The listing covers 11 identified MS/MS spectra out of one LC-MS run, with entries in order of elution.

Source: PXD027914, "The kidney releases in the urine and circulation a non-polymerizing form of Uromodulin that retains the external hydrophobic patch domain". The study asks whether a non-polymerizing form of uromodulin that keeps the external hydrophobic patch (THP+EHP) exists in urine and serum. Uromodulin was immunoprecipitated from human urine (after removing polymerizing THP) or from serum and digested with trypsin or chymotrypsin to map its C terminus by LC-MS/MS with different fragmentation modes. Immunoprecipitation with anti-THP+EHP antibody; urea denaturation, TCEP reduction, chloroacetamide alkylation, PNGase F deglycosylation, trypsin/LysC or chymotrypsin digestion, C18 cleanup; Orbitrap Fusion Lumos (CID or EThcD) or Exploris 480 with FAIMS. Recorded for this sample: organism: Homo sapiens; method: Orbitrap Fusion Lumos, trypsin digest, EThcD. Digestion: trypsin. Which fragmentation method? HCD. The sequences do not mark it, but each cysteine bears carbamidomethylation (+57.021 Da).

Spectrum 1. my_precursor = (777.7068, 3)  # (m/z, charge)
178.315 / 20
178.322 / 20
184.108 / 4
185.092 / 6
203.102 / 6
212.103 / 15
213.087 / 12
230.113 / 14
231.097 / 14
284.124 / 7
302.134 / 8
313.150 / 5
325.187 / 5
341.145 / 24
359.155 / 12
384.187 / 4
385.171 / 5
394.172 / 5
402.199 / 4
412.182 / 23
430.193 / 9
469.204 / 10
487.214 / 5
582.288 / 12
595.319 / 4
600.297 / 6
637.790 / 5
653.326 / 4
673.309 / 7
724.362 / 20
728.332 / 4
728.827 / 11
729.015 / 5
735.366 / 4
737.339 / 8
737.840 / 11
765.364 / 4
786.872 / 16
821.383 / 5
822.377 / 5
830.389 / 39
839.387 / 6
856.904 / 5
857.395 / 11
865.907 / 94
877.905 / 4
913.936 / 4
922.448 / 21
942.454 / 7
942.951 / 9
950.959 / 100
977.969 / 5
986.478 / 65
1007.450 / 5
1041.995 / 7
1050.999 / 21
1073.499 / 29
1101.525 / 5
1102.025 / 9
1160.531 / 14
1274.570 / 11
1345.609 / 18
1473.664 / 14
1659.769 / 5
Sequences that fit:
1. GATEAGIASVQANSPHDERYEK picked at isotope +1 [0.99]
Elemental formula: C97H152N30O37
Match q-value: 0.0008
Precursor neutral mass: 2330.099 Da (M+1 peak)
Matched peaks:
  185.092 SP internal
  203.102 TE-CO internal
  212.103 b3-H2O+
  213.087 TE-H2O internal
  230.113 b3+
  231.097 TE internal
  284.124 ATE-H2O internal
  302.134 ATE internal
  341.145 b4-H2O+
  359.155 b4+
  402.199 a5+
  412.182 b5-H2O+
  430.193 b5+
  469.204 b6-H2O+
  487.214 b6+
  582.288 b7-H2O+
  595.319 y4+
  600.297 b7+
  637.790 y10++
  653.326 b8-H2O+
  673.309 y11++
  724.362 y5+
  728.332 y12-H2O++
  728.827 y12-NH3++
  737.339 y12++
  737.840 y12++ isotope
  786.872 y13++
  821.383 y6-H2O+
  830.389 y14++
  839.387 y6+
  856.904 y15-H2O++
  857.395 y15-NH3++
  865.907 y15++
  913.936 y16-NH3++
  922.448 y16++
  942.454 y17-NH3++
  942.951 y17-NH3++ isotope
  950.959 y17++
  977.969 y18-NH3++
  986.478 y18++
  1041.995 y19-H2O++
  1050.999 y19++
  1073.499 y8+
  1101.525 y20++
  1102.025 y20++ isotope
  1160.531 y9+
  1274.570 y10+
  1345.609 y11+
  1473.664 y12+
  1659.769 y14+

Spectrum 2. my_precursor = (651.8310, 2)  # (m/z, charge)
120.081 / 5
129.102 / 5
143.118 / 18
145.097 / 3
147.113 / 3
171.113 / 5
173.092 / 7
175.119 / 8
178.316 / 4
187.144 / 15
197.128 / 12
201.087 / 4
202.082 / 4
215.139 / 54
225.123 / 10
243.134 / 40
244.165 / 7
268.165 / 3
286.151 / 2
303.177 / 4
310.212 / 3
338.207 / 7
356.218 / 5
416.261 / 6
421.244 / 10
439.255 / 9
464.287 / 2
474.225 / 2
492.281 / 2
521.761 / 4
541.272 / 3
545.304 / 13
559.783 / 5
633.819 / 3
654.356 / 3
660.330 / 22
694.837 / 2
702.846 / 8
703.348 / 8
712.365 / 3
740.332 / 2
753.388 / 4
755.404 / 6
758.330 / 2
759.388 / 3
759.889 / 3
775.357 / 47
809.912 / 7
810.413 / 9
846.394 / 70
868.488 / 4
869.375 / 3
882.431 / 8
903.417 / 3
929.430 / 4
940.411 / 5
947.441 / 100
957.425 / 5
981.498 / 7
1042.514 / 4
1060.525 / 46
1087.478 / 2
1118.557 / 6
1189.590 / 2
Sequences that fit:
1. ELLTADDELQR [0.99]
Elemental formula: C54H91N15O22
Mass error: +0.9 ppm
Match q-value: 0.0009
Precursor neutral mass: 1301.647 Da
Matched peaks:
  145.097 TA-CO internal
  173.092 TA internal
  175.119 y1+
  215.139 a2+
  225.123 b2-H2O+
  243.134 b2+
  286.151 y2-NH3+
  303.177 y2+
  338.207 b3-H2O+
  356.218 b3+
  416.261 y3+
  439.255 b4-H2O+
  474.225 y8++
  521.761 y9-H2O++
  545.304 y4+
  660.330 y5+
  758.330 y6-NH3+
  775.357 y6+
  846.394 y7+
  929.430 y8-H2O+
  947.441 y8+
  1042.514 y9-H2O+
  1060.525 y9+

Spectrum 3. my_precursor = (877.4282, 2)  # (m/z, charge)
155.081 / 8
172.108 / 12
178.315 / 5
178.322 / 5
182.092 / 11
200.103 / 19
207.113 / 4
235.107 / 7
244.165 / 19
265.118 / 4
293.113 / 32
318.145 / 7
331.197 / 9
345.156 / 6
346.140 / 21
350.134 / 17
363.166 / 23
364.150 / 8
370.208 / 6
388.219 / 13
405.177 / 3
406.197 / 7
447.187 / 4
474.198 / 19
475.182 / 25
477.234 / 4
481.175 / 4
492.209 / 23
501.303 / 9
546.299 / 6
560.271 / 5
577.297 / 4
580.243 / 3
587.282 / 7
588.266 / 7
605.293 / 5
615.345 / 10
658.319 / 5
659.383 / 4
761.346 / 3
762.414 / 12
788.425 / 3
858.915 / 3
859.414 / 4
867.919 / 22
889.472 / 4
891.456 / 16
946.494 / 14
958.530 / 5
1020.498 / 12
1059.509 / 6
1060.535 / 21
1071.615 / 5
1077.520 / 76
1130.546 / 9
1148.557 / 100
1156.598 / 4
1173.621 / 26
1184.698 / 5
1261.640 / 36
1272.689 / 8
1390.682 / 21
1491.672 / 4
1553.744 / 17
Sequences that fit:
1. QAYEIAGEEFNLGSPK picked at isotope +1 [0.99]
Elemental formula: C78H117N19O27
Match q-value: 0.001
Precursor neutral mass: 1752.842 Da (M+1 peak)
Matched peaks:
  172.108 a2+
  182.092 b2-H2O+
  200.103 b2+
  207.113 AY-CO internal
  235.107 AY internal
  244.165 y2+
  265.118 YE-CO internal
  293.113 YE internal
  331.197 y3+
  345.156 b3-H2O+
  346.140 b3-NH3+
  363.166 b3+
  364.150 AYE internal
  370.208 y4-H2O+
  388.219 y4+
  406.197 YEI internal
  474.198 b4-H2O+
  475.182 b4-NH3+
  477.234 AYEI internal
  492.209 b4+
  501.303 y5+
  577.297 a5+
  587.282 b5-H2O+
  588.266 b5-NH3+
  605.293 b5+
  615.345 y6+
  658.319 b6-H2O+
  762.414 y7+
  867.919 precursor-H2O++
  891.456 y8+
  1020.498 y9+
  1059.509 y10-H2O+
  1077.520 y10+
  1130.546 y11-H2O+
  1148.557 y11+
  1261.640 y12+
  1390.682 y13+
  1491.672 b14-H2O+
  1553.744 y14+

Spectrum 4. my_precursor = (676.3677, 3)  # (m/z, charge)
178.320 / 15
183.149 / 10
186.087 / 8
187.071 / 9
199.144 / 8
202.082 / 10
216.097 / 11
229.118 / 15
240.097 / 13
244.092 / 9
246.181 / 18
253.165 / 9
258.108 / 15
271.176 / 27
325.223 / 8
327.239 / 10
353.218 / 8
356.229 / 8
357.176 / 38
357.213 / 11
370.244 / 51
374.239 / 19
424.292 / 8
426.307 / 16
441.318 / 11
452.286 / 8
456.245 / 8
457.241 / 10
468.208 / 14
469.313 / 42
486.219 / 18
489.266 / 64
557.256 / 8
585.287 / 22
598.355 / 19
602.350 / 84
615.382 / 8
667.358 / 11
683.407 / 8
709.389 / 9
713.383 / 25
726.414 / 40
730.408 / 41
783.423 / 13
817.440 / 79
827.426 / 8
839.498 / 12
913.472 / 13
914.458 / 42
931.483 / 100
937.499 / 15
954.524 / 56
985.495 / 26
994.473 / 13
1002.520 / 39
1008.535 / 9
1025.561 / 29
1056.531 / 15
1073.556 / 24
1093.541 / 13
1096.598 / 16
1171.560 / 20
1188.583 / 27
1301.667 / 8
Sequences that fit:
1. [Carbamyl]-KVVVEQLDAANSQIDQVK [0.90]
Elemental formula: C86H147N25O31
Mass error: +5.8 ppm
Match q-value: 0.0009
Precursor neutral mass: 2026.081 Da
Matched peaks:
  186.087 AN internal
  187.071 DA internal
  199.144 VV internal
  202.082 NS internal
  216.097 SQ internal
  229.118 VE internal
  240.097 EQ-H2O internal
  244.092 DQ internal
  246.181 y2+
  253.165 b2-H2O+
  258.108 EQ internal
  271.176 b2+
  353.218 b3-NH3+
  356.229 y3-H2O+
  357.176 VEQ internal
  357.213 y3-NH3+
  370.244 b3+
  374.239 y3+
  441.318 a4+
  452.286 b4-NH3+
  456.245 VVEQ internal
  457.241 y8-H2O++
  469.313 b4+
  486.219 EQLD internal
  489.266 y4+
  598.355 b5+
  602.350 y5+
  709.389 b6-NH3+
  726.414 b6+
  730.408 y6+
  817.440 y7+
  827.426 b15++
  839.498 b7+
  913.472 y8-H2O+
  914.458 y8-NH3+
  931.483 y8+
  937.499 b8-NH3+
  954.524 b8+
  985.495 y9-NH3+
  1002.520 y9+
  1008.535 b9-NH3+
  1025.561 b9+
  1056.531 y10-NH3+
  1073.556 y10+
  1096.598 b10+
  1171.560 y11-NH3+
  1188.583 y11+
  1301.667 y12+

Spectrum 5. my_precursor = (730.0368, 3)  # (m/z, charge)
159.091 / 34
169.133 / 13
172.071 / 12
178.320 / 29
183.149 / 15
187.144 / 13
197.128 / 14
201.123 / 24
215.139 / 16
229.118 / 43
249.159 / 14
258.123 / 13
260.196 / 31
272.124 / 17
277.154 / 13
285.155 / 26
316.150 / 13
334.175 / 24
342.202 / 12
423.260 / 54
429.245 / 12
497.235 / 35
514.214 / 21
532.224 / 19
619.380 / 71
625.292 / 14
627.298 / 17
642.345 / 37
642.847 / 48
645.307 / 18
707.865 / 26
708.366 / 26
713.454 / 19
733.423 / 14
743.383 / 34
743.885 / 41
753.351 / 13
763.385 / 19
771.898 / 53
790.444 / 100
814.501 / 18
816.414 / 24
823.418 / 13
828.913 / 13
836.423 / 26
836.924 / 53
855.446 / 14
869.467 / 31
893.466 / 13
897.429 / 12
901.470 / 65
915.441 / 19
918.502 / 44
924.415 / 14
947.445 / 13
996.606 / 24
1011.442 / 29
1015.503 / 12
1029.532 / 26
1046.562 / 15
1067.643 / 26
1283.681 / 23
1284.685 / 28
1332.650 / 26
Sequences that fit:
1. IDISSEPLGNDQQGNPVYLK picked at isotope +1 [0.99]
Elemental formula: C95H151N25O34
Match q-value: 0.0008
Precursor neutral mass: 2187.089 Da (M+1 peak)
Matched peaks:
  169.133 PV-CO internal
  172.071 GN internal
  197.128 PV internal
  201.123 a2+
  229.118 b2+
  249.159 YL-CO internal
  260.196 y2+
  277.154 YL internal
  285.155 LGN internal
  316.150 DIS internal
  342.202 b3+
  423.260 y3+
  497.235 PLGND internal
  619.380 y5+
  625.292 PLGNDQ internal
  627.298 b6-H2O+
  645.307 b6+
  733.423 y6+
  763.385 y14-NH3++
  771.898 y14++
  790.444 y7+
  836.423 y15++
  836.924 y15++ isotope
  855.446 b8+
  901.470 y8-NH3+
  918.502 y8+
  1029.532 y9-NH3+
  1046.562 y9+
  1332.650 y12+

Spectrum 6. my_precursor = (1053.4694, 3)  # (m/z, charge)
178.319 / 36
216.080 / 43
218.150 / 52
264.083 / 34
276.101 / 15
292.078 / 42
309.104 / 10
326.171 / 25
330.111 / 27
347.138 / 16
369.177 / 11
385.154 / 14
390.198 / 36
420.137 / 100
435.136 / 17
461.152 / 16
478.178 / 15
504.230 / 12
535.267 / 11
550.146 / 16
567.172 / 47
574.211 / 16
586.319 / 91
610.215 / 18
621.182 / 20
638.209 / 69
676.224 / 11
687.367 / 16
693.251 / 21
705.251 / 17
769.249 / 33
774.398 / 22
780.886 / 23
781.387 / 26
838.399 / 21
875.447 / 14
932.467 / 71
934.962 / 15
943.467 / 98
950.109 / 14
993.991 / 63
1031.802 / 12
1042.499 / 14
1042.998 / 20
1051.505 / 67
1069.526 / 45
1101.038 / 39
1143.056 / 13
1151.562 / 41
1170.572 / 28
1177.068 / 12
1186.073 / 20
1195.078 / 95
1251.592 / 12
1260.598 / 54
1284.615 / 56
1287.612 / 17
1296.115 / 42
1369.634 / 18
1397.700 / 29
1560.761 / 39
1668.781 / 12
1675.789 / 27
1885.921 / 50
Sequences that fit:
1. CMQM[Oxidation]AMSTVDTPIDYLNTHGTSTPVGDAK picked at isotope +1 [0.99]
Elemental formula: C130H209N35O48S4
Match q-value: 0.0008
Precursor neutral mass: 3157.386 Da (M+1 peak)
Matched peaks:
  218.150 y2+
  264.083 a2+
  276.101 QM[Oxidation] internal
  292.078 b2+
  326.171 PID internal
  347.138 QM[Oxidation]A internal
  369.177 PVGD internal
  390.198 y4+
  420.137 b3+
  478.178 MQM[Oxidation]A internal
  535.267 y11++
  550.146 b4-NH3+
  567.172 b4+
  574.211 b5-CH4SO+
  586.319 y6+
  610.215 a5+
  621.182 b5-NH3+
  638.209 b5+
  687.367 y7+
  705.251 b6-CH4SO+
  769.249 b6+
  774.398 y8+
  780.886 y15++
  781.387 y15++ isotope
  838.399 y16++
  875.447 y9+
  932.467 y10+
  934.962 y18-NH3++
  943.467 y18++
  993.991 y19++
  1031.802 precursor-CH4SO+++
  1042.499 y20-H2O++
  1042.998 y20-NH3++
  1051.505 y20++
  1069.526 y11+
  1101.038 y21++
  1143.056 y22-NH3++
  1151.562 y22++
  1170.572 y12+
  1186.073 y23-H2O++
  1195.078 y23++
  1251.592 y24-H2O++
  1260.598 y24++
  1284.615 y13+
  1287.612 y25-NH3++
  1296.115 y25++
  1369.634 y26++
  1397.700 y14+
  1560.761 y15+
  1675.789 y16+
  1885.921 y18+

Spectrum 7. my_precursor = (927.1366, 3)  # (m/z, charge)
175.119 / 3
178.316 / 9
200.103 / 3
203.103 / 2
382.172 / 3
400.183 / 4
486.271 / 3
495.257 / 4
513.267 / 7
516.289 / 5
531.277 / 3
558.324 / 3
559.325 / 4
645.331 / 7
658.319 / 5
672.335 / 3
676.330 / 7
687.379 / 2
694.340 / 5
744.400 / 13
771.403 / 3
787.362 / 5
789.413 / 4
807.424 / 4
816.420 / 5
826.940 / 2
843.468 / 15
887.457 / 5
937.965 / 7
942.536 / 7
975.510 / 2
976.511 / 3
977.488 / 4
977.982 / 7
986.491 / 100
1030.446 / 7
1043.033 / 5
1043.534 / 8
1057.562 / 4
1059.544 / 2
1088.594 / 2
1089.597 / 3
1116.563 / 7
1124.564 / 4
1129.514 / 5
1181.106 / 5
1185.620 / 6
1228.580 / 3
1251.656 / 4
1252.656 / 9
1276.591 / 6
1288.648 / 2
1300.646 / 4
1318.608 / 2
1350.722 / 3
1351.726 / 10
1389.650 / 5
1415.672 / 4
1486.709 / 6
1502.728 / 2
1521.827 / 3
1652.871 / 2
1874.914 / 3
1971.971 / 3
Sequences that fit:
1. TTGSALYIPPYKADDQDVVVELNNR picked at isotope +1 [0.99]
Elemental formula: C122H192N32O42
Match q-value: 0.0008
Precursor neutral mass: 2778.388 Da (M+1 peak)
Matched peaks:
  175.119 y1+
  203.103 b2+
  400.183 b5-H2O+
  486.271 PPYK internal
  513.267 b6-H2O+
  516.289 y4+
  531.277 b6+
  645.331 y5+
  672.335 PPYKAD internal
  676.330 b7-H2O+
  694.340 b7+
  744.400 y6+
  789.413 b8-H2O+
  807.424 b8+
  843.468 y7+
  937.965 y16++
  942.536 y8+
  977.488 y17-H2O++
  977.982 y17-NH3++
  986.491 y17++
  1043.033 y18++
  1043.534 y18++ isotope
  1057.562 y9+
  1124.564 y19++
  1181.106 y20++
  1185.620 y10+
  1288.648 y23++
  1300.646 y11+
  1415.672 y12+
  1486.709 y13+
  1874.914 y16+
  1971.971 y17+

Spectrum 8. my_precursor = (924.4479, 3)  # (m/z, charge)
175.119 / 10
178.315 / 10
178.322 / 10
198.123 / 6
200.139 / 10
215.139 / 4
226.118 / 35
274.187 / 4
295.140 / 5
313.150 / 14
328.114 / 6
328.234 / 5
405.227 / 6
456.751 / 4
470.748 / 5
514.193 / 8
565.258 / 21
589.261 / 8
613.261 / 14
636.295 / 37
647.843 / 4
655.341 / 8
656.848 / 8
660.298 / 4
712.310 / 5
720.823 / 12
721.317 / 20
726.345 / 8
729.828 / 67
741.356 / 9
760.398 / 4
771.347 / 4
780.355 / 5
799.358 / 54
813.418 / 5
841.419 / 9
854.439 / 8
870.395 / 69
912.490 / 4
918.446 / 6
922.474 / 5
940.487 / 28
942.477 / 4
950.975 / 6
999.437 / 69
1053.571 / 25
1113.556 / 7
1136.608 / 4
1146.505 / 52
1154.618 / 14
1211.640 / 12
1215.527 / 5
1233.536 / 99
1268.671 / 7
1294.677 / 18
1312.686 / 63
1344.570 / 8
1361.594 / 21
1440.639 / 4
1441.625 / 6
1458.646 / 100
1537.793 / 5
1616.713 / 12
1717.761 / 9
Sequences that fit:
1. AKKPDDWVITGTPQSFEAYACMVR picked at isotope +1 [0.99]
Elemental formula: C123H188N32O37S2
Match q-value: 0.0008
Precursor neutral mass: 2770.322 Da (M+1 peak)
Matched peaks:
  175.119 y1+
  198.123 PQ-CO internal
  200.139 b2+
  215.139 IT internal
  226.118 PQ internal
  274.187 y2+
  295.140 PQS-H2O internal
  313.150 PQS internal
  328.114 PDD internal
  328.234 b3+
  405.227 y3+
  470.748 b8++
  514.193 PDDW internal
  565.258 y4+
  589.261 PQSFE internal
  613.261 PDDWV internal
  636.295 y5+
  647.843 b12-H2O++
  655.341 b6+
  656.848 b12++
  660.298 PQSFEA internal
  720.823 y12-H2O++
  721.317 y12-NH3++
  726.345 PDDWVI internal
  729.828 y12++
  760.398 b14-H2O++
  771.347 y13-H2O++
  780.355 y13++
  799.358 y6+
  813.418 a7+
  841.419 b7+
  870.395 y7+
  912.490 a8+
  918.446 precursor-NH3+++
  922.474 b8-H2O+
  940.487 b8+
  950.975 b17++
  999.437 y8+
  1053.571 b9+
  1136.608 b10-H2O+
  1146.505 y9+
  1154.618 b10+
  1211.640 b11+
  1215.527 y10-H2O+
  1233.536 y10+
  1294.677 b12-H2O+
  1312.686 b12+
  1344.570 y11-NH3+
  1361.594 y11+
  1440.639 y12-H2O+
  1441.625 y12-NH3+
  1458.646 y12+
  1537.793 b14+
  1616.713 y14+
  1717.761 y15+

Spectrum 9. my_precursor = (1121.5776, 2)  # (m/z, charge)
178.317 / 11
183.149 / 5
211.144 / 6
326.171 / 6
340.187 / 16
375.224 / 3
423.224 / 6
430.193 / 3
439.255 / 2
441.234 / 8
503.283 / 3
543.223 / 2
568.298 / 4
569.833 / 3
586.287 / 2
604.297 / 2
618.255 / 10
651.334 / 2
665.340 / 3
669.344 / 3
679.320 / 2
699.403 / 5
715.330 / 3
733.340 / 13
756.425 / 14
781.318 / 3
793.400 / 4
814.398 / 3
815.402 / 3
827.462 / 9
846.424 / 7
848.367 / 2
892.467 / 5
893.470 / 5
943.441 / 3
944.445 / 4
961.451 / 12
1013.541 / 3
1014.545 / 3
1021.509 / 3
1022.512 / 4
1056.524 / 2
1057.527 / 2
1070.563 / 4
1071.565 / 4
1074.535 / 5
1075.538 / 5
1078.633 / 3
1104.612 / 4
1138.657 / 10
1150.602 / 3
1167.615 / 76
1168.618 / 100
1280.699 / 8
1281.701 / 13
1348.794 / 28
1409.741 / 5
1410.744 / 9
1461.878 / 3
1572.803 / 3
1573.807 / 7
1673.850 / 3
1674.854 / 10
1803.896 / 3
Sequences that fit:
1. DLPLETYEIPGWAGPVQVEK picked at isotope +1 [0.99]
Elemental formula: C104H157N23O32
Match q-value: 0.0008
Precursor neutral mass: 2241.141 Da (M+1 peak)
Matched peaks:
  326.171 b3+
  340.187 PLE internal
  375.224 y3+
  439.255 b4+
  441.234 PLET internal
  503.283 y4+
  568.298 b5+
  604.297 PLETY internal
  651.334 b6-H2O+
  669.344 b6+
  699.403 y6+
  733.340 PLETYE internal
  756.425 y7+
  814.398 b7-H2O+
  815.402 b7-H2O+ isotope
  827.462 y8+
  943.441 b8-H2O+
  944.445 b8-H2O+ isotope
  961.451 b8+
  1013.541 y9+
  1014.545 y9+ isotope
  1056.524 b9-H2O+
  1057.527 b9-H2O+ isotope
  1070.563 y10+
  1071.565 y10+ isotope
  1074.535 b9+
  1075.538 b9+ isotope
  1167.615 y11+
  1168.618 y11+ isotope
  1280.699 y12+
  1281.701 y12+ isotope
  1409.741 y13+
  1410.744 y13+ isotope
  1572.803 y14+
  1573.807 y14+ isotope
  1673.850 y15+
  1674.854 y15+ isotope

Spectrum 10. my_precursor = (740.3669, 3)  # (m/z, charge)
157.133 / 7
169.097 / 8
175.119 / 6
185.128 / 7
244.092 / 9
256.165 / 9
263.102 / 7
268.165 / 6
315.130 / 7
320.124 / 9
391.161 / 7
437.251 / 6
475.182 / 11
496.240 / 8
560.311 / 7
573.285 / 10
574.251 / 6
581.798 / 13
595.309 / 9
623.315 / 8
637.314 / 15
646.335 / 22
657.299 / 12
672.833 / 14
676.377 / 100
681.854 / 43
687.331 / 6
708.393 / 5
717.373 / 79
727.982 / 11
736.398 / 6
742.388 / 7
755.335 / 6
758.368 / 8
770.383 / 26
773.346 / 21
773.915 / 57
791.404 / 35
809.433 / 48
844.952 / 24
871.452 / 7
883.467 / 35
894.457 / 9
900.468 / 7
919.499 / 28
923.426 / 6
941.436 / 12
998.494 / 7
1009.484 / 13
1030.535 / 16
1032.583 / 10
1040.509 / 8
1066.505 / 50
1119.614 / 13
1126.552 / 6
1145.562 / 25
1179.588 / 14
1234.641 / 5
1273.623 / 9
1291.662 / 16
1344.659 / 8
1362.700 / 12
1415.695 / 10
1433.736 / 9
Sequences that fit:
1. QAPDFDVPAVLGN[Deamidated]GEIVDSFK [0.90]
Elemental formula: C100H151N23O34
Mass error: -0.2 ppm
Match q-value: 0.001
Precursor neutral mass: 2218.079 Da
Matched peaks:
  496.240 y4+
  595.309 y5+
  708.393 y6+
  755.335 b7-H2O+
  773.346 b7+
  894.457 y8+
  923.426 b9-H2O+
  941.436 b9+
  1009.484 y9+
  1040.509 b10+
  1066.505 y10+
  1179.588 y11+

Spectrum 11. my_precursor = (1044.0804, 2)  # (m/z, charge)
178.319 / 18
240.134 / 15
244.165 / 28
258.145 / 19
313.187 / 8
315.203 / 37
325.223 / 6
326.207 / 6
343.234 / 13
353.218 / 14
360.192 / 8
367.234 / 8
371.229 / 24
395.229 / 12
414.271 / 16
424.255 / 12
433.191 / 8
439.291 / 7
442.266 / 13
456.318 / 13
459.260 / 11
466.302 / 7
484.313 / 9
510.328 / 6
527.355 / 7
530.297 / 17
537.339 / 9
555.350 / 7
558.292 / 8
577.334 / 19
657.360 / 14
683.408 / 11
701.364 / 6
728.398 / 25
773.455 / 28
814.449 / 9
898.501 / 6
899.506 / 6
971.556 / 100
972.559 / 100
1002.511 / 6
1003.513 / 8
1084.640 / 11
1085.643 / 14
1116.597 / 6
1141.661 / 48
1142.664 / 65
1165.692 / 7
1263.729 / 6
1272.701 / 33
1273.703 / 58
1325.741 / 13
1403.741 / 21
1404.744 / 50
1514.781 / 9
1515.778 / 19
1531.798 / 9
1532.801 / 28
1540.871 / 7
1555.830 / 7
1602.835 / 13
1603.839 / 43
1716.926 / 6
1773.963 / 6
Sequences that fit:
1. LGSLLAQMMGLPTPVYVAPK picked at isotope +1 [0.99]
Elemental formula: C96H160N22O25S2
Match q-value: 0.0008
Precursor neutral mass: 2086.146 Da (M+1 peak)
Matched peaks:
  240.134 b3-H2O+
  244.165 y2+
  258.145 b3+
  313.187 LAQ internal
  315.203 y3+
  343.234 a4+
  353.218 b4-H2O+
  360.192 PVY internal
  371.229 b4+
  395.229 PTPV internal
  414.271 y4+
  433.191 MMGL internal
  456.318 a5+
  459.260 PVYV internal
  466.302 b5-H2O+
  484.313 b5+
  527.355 a6+
  530.297 PVYVA internal
  537.339 b6-H2O+
  555.350 b6+
  558.292 PTPVY internal
  577.334 y5+
  657.360 PTPVYV internal
  683.408 b7+
  773.455 y7+
  814.449 b8+
  971.556 y9+
  972.559 y9+ isotope
  1002.511 b10+
  1003.513 b10+ isotope
  1084.640 y10+
  1085.643 y10+ isotope
  1141.661 y11+
  1142.664 y11+ isotope
  1272.701 y12+
  1273.703 y12+ isotope
  1403.741 y13+
  1404.744 y13+ isotope
  1514.781 y14-NH3+
  1515.778 y14-NH3+ isotope
  1531.798 y14+
  1532.801 y14+ isotope
  1602.835 y15+
  1603.839 y15+ isotope